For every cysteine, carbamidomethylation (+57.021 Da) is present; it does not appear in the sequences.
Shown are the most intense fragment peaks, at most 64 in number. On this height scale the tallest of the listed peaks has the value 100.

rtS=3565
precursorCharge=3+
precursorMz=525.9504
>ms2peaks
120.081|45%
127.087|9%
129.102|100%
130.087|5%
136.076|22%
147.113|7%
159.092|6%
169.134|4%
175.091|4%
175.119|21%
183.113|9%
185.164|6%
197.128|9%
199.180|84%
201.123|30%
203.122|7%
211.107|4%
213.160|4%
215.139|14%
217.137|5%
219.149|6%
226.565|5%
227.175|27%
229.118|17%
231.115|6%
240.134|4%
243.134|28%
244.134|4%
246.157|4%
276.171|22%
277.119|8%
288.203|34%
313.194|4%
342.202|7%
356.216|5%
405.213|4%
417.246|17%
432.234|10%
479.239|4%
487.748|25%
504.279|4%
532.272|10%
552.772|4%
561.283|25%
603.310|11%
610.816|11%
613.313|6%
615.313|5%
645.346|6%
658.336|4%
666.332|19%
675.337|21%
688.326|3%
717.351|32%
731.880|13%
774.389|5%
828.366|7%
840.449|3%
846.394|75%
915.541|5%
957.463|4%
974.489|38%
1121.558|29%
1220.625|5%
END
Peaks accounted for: 175.119 is y1 | 288.203 is y2 | 417.246 is y3 | 532.272 is y4 | 603.310 is y5 | 717.351 is y6 | 846.394 is y7 | 974.489 is y8 | 487.748 is y8^2 | 1121.558 is y9 | 561.283 is y9^2 | 1220.625 is y10 | 610.816 is y10^2 | 675.337 is y11^2 | 731.880 is y12^2 | 227.175 is b2 | 356.216 is b3 | 957.463 is y8-NH3 | 479.239 is y8-NH3^2 | 552.772 is y9-NH3^2 | 666.332 is y11-H2O^2 | 199.180 is a2 | 201.123 is internal-EV-CO | 211.107 is internal-EV-H2O | 215.139 is internal-LE-CO | 229.118 is internal-EV | 243.134 is internal-LE | 276.171 is internal-FK | 342.202 is internal-LEV | 405.213 is internal-FKE | 504.279 is internal-EVFK | 120.081 is imm(F)
Hits:
  ILEVFKENADEIR [99%]
Calculated monoisotopic mass: 1574.8304 Da
Error: -0.7 ppm
Explained intensity: 70%
Bonds covered: 12 of 12
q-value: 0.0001
Precursor neutral mass: 1574.829 Da
Stretches of unproven order: none

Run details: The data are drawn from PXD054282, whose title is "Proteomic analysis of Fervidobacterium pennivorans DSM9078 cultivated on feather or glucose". The sample material stems from Fervidobacterium pennivorans DSM 9078. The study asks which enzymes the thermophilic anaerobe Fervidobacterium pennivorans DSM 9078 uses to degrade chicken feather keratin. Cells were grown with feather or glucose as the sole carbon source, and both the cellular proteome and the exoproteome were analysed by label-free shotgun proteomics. Experimental condition: strain: DSM 9078; genome: CP003260. The peptides result from digestion with trypsin. Tandem mass spectra were obtained on Orbitrap Exploris 480.